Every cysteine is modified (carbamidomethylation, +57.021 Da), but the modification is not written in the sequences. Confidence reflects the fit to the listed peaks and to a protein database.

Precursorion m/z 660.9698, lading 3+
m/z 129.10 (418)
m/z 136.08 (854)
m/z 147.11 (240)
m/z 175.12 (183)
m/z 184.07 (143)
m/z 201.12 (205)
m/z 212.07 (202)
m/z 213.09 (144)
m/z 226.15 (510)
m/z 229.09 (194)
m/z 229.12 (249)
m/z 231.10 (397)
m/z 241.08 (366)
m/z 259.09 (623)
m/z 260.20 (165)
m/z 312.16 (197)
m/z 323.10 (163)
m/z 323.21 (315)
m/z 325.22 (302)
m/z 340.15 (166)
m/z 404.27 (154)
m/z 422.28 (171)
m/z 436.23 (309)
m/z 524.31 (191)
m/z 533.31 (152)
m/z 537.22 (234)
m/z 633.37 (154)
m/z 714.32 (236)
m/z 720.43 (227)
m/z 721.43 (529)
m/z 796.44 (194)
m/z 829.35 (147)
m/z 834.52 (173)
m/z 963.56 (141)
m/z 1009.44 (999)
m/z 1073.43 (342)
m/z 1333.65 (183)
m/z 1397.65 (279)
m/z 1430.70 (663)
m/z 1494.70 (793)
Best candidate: EEVEPPKVPM[Oxidation]DYDW[Trp->Kynurenin]AR
Conf.: highly likely
Modifications: oxidation on M10 and oxidation to kynurenine on W14 | Calculated mass: 1979.8935 Da | Precursor error: -3.0 ppm | Cleavages seen: 8 of 15 | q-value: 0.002 | Order taken from the database: V3-E4, P6-V8, P9-M10, Y12-D13, W14-A15
Peak annotations: 136.08 (immonium Y) | 175.12 (y1) | 201.12 (internal-EV-CO) | 226.15 (internal-PK) | 229.12 (internal-EV) | 231.10 (a2) | 241.08 (b2-H2O) | 259.09 (b2) | 323.21 (internal-PPK) | 325.22 (internal-PKV) | 340.15 (b3-H2O) | 422.28 (internal-PPKV) | 436.23 (y3) | 537.22 (y8++) | 714.32 (y5) | 829.35 (y6) | 1009.44 (y8-CH4SO) | 1073.43 (y8) | 1333.65 (y11-CH4SO) | 1397.65 (y11) | 1430.70 (y12-CH4SO) | 1494.70 (y12)

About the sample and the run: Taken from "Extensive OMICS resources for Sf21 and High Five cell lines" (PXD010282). The study covers Spodoptera frugiperda and Trichoplusia ni. Sample details: strain: Sf21; material: cells; extract: tryptic peptides, high pH reversed-phase prefractionated; method: MaxQuant Andromeda peak list, HCD FTMS. Digestion: trypsin. The peak lists were processed by MaxQuant, which moves fragments of known charge to their 1+ m/z.